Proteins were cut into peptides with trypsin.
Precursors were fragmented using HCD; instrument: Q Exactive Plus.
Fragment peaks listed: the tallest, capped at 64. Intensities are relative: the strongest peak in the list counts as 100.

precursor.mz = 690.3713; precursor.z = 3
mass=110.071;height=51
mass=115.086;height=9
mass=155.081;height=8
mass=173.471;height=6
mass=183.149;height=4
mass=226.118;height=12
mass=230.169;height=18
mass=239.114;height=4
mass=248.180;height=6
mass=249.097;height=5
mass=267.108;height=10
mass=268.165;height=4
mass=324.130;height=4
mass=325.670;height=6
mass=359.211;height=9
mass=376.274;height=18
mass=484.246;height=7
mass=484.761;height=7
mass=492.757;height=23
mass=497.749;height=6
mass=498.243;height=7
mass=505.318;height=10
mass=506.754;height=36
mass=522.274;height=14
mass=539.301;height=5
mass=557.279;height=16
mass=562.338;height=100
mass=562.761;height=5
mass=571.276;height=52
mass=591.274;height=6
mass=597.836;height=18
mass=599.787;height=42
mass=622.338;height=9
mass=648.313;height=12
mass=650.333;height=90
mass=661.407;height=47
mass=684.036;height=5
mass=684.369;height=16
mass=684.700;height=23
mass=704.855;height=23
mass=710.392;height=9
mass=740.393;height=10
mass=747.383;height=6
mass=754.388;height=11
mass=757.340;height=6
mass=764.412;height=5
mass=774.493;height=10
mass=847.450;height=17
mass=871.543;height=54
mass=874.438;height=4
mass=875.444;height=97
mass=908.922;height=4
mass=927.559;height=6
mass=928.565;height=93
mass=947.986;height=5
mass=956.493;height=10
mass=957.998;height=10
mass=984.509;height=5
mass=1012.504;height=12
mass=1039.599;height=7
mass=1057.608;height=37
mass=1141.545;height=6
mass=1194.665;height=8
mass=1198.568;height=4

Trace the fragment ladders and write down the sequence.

The precursor ion at m/z 690.3713 carries charge 3+, so its neutral mass is 2068.092 Da.

The y series goes from the C-terminus, and its starting value is water plus a proton (19.018):
y1 376.274: +357.256 = K(+229.16)
y2 505.318: +129.044 = E
y3 562.338: +57.020 = G
y4 661.407: +99.069 = V
y5 774.493: +113.086 = L/I
y6 871.543: +97.050 = P
y7 928.565: +57.022 = G
y8 1057.608: +129.043 = E
y9 1194.665: +137.057 = H
From the last y ion up to MH+: 874.43 = an unread stretch

Beginning at a proton (1.007), read the b ions from the N-terminus:
b1 359.211: +358.204 = E with the terminal +229.16
b2 522.274: +163.063 = Y
b3 650.333: +128.059 = Q
b4 747.383: +97.050 = P
b5 875.444: +128.061 = Q
b6 1012.504: +137.060 = H
b7 1141.545: +129.041 = E
b8 1198.568: +57.023 = G

Answer: the peptide is [+229.1629]-EYQPQHEGPLVGEK[+229.1629], with calculated mass 2068.099 Da. The ladders do not distinguish L from I.

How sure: 99%
Marked peaks: H immonium (110.071), internal GP (155.081), internal QP (226.118), cleaved tag (230.169), internal HE-CO (239.114), internal HE-H2O (249.097), internal HE (267.108), internal GPL (268.165), internal HEG (324.130), b1 (359.211), y1 (376.274), b6-H2O^2 (497.749), b6-NH3^2 (498.243), y2 (505.318), b6^2 (506.754), b2 (522.274), y3 (562.338), b7-NH3^2 (562.761), b7^2 (571.276), b8-NH3^2 (591.274), y9^2 (597.836), b8^2 (599.787), a3 (622.338), b9^2 (648.313), b3 (650.333), y4 (661.407), prec-H2O^3 (684.369), prec-NH3^3 (684.700), b10^2 (704.855), y11^2 (710.392), b4 (747.383), b11^2 (754.388), y5 (774.493), a5 (847.450), y6 (871.543), b5 (875.444), y7 (928.565), a6 (984.509), b6 (1012.504), y8-H2O (1039.599), y8 (1057.608), b7 (1141.545), y9 (1194.665), b8 (1198.568)